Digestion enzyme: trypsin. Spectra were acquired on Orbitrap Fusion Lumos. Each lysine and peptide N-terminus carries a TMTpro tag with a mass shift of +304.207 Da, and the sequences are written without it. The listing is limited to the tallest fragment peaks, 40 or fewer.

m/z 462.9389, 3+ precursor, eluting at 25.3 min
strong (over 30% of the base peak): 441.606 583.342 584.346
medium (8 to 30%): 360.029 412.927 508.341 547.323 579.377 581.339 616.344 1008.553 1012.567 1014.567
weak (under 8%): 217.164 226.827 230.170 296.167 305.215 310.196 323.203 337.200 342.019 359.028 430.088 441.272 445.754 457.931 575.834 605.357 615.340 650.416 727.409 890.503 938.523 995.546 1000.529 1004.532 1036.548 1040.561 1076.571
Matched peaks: y2 +GK (508.34) | y3 +A (579.38) | y4 +A (650.42) | b2-NH3²⁺ (296.17) | parent-CH4SO³⁺ (441.61) | tag ion (305.22)
Best match: RM(+15.99)EAAGK - about even, 55%; other - about even, 45%